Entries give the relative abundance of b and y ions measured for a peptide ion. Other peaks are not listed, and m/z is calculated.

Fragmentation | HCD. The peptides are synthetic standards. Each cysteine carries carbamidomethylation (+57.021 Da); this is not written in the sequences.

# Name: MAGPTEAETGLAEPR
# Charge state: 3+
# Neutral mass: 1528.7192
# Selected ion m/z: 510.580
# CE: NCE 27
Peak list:
peak(175.119, 40) <y1>
peak(203.085, 420) <b2>
peak(236.629, 50) <y4^2>
peak(260.106, 90) <b3>
peak(272.172, 769) <y2>
peak(293.171, 50) <y5^2>
peak(321.682, 20) <y6^2>
peak(372.206, 40) <y7^2>
peak(401.214, 230) <y3>
peak(458.207, 20) <b5>
peak(472.251, 999) <y4>
peak(585.336, 210) <y5>
peak(587.249, 50) <b6>
peak(642.357, 340) <y6>
peak(658.286, 30) <b7>
peak(743.405, 200) <y7>
peak(787.329, 50) <b8>
peak(872.447, 50) <y8>
peak(943.484, 40) <y9>
peak(945.398, 110) <b10>
peak(1058.482, 30) <b11>
END

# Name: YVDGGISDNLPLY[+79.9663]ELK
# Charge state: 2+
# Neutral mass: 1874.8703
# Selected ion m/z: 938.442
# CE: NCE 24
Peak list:
peak(147.113, 80) <y1>
peak(260.197, 90) <y2>
peak(263.139, 140) <b2>
peak(378.166, 120) <b3>
peak(389.239, 100) <y3>
peak(435.187, 40) <b4>
peak(492.209, 110) <b5>
peak(605.293, 250) <b6>
peak(632.269, 110) <y4>
peak(692.325, 50) <b7>
peak(745.353, 40) <y5>
peak(749.863, 110) <y13^2>
peak(807.377, 579) <y14^2>
peak(842.406, 999) <y6>
peak(856.911, 90) <y15^2>
peak(921.395, 80) <b9>
peak(955.490, 200) <y7>
peak(1034.479, 260) <b10>
peak(1069.533, 190) <y8>
peak(1184.560, 230) <y9>
peak(1244.616, 40) <b12>
peak(1271.592, 939) <y10>
peak(1384.676, 100) <y11>
peak(1441.697, 90) <y12>
peak(1487.645, 30) <b13>
peak(1498.719, 100) <y13>
peak(1613.746, 180) <y14>
peak(1616.688, 40) <b14>
END

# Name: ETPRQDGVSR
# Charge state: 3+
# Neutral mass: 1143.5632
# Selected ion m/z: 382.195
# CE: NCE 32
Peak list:
peak(175.119, 300) <y1>
peak(231.098, 40) <b2>
peak(409.217, 699) <y7^2>
peak(418.241, 100) <y4>
peak(457.744, 999) <y8^2>
peak(508.268, 30) <y9^2>
peak(533.268, 40) <y5>
peak(661.326, 40) <y6>
peak(817.427, 20) <y7>
END

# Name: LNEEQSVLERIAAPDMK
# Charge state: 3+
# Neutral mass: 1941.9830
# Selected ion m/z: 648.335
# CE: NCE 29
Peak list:
peak(147.113, 70) <y1>
peak(228.134, 280) <b2>
peak(278.153, 370) <y2>
peak(357.177, 80) <b3>
peak(451.250, 20) <y8^2>
peak(486.219, 20) <b4>
peak(490.233, 210) <y4>
peak(515.771, 60) <y9^2>
peak(561.270, 90) <y5>
peak(572.313, 190) <y10^2>
peak(599.807, 20) <b10^2>
peak(621.847, 100) <y11^2>
peak(632.307, 70) <y6>
peak(665.363, 440) <y12^2>
peak(729.393, 539) <y13^2>
peak(793.914, 539) <y14^2>
peak(858.435, 999) <y15^2>
peak(915.457, 529) <y16^2>
peak(1311.690, 20) <b11>
END

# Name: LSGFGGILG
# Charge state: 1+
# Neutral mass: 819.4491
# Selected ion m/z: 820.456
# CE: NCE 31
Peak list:
peak(189.123, 303) <y2>
peak(201.123, 190) <b2>
peak(258.145, 291) <b3>
peak(302.207, 240) <y3>
peak(405.213, 152) <b4>
peak(416.250, 354) <y5>
peak(519.256, 999) <b6>
peak(563.319, 139) <y6>
peak(620.340, 316) <y7>
peak(632.340, 506) <b7>
peak(707.372, 177) <y8>
END

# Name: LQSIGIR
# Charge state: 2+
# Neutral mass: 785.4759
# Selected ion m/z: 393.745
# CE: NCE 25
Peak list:
peak(175.119, 40) <y1>
peak(242.150, 220) <b2>
peak(329.182, 30) <b3>
peak(337.203, 20) <y6^2>
peak(345.224, 100) <y3>
peak(458.309, 80) <y4>
peak(545.341, 999) <y5>
peak(673.399, 130) <y6>
END

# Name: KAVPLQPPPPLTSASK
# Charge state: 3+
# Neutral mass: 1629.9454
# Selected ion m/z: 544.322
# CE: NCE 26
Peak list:
peak(255.176, 40) <b5^2>
peak(299.208, 90) <b3>
peak(319.205, 120) <b6^2>
peak(367.732, 80) <b7^2>
peak(396.261, 120) <b4>
peak(400.729, 140) <y8^2>
peak(416.258, 20) <b8^2>
peak(449.256, 150) <y9^2>
peak(493.262, 10) <y5>
peak(497.782, 999) <y10^2>
peak(509.345, 260) <b5>
peak(620.377, 90) <b12^2>
peak(637.403, 549) <b6>
peak(703.398, 150) <y7>
peak(734.456, 20) <b7>
peak(800.451, 290) <y8>
peak(897.504, 230) <y9>
peak(994.557, 420) <y10>
END

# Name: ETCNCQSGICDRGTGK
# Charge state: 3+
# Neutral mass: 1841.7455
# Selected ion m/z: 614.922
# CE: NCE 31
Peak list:
peak(147.113, 80) <y1>
peak(204.134, 80) <y2>
peak(231.098, 80) <b2>
peak(397.185, 380) <y7^2>
peak(482.237, 539) <y9^2>
peak(518.305, 90) <y5>
peak(525.753, 999) <y10^2>
peak(589.783, 320) <y11^2>
peak(633.331, 70) <y6>
peak(669.798, 979) <y12^2>
peak(726.820, 869) <y13^2>
peak(793.362, 559) <y7>
peak(806.835, 749) <y14^2>
peak(857.359, 60) <y15^2>
peak(906.446, 90) <y8>
peak(963.468, 280) <y9>
peak(1050.500, 380) <y10>
END

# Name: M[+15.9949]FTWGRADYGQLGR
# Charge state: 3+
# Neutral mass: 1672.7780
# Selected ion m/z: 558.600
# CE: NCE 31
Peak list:
peak(175.119, 60) <y1>
peak(232.140, 40) <y2>
peak(295.111, 170) <b2>
peak(345.224, 60) <y3>
peak(396.159, 50) <b3>
peak(530.305, 120) <y5>
peak(546.781, 310) <y10^2>
peak(639.821, 649) <y11^2>
peak(690.344, 999) <y12^2>
peak(693.368, 200) <y6>
peak(763.879, 260) <y13^2>
peak(808.395, 40) <y7>
peak(879.432, 40) <y8>
END

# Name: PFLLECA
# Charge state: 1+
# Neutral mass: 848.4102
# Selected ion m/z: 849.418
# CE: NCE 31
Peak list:
peak(245.128, 899) <b2>
peak(250.086, 260) <y2>
peak(358.213, 999) <b3>
peak(379.128, 60) <y3>
peak(471.297, 180) <b4>
peak(600.339, 190) <b5>
peak(605.296, 50) <y5>
peak(760.370, 40) <b6>
END

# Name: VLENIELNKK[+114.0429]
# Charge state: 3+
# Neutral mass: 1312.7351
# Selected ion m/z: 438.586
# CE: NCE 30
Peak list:
peak(213.160, 460) <b2>
peak(308.692, 30) <y4^2>
peak(342.202, 130) <b3>
peak(389.251, 420) <y2>
peak(456.245, 410) <b4>
peak(503.294, 759) <y3>
peak(569.329, 220) <b5>
peak(616.378, 999) <y4>
peak(698.372, 50) <b6>
peak(745.420, 779) <y5>
peak(858.504, 240) <y6>
peak(972.547, 180) <y7>
peak(1101.590, 40) <y8>
END